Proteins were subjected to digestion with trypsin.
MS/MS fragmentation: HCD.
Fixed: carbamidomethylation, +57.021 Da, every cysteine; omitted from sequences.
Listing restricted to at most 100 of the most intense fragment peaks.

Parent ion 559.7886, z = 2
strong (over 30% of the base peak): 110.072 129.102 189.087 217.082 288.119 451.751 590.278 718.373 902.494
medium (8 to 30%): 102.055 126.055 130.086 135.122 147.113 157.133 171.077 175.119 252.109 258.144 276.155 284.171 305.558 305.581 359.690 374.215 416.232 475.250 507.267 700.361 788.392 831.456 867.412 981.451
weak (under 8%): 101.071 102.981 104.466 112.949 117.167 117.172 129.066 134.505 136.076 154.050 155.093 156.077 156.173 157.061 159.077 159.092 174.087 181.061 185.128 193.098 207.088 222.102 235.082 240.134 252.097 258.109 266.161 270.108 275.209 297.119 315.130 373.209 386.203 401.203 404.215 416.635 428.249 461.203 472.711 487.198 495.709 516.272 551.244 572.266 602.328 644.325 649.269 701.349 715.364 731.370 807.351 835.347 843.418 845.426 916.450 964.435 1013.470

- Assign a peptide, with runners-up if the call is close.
  #1 SEALKDAQEK - 0.99

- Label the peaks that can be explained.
  Q immonium 101.07; E immonium 102.06; y1-H2O 129.10; y1-NH3 130.09; y1 147.11; internal AL-CO 157.13; internal AL 185.13; a2 189.09; b2 217.08; internal QE 258.11; y2-H2O 258.14; b3-H2O 270.11; y2 276.16; b3 288.12; internal DAQ 315.13; y6++ 359.69; a4 373.21; y3-H2O 386.20; b4 401.20; y3 404.22; y7++ 416.23; internal ALKD 428.25; y8++ 451.75; y4 475.25; y9-H2O++ 507.27; y9++ 516.27; y5-H2O 572.27; y5 590.28; b6 644.33; y6-H2O 700.36; y6-NH3 701.35; b7 715.36; y6 718.37; y7 831.46; b8 843.42; y8 902.49

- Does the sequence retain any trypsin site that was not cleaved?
  The enzyme failed to cut after K5, giving a count of 1.

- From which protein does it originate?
  Tropomyosin alpha-3 chain (Tpm3, P21107), residues 62 to 71; number of other genes with the same peptide: 1.

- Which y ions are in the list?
  y1, y2, y3, y4, y5, y6, y7, y8 and y9.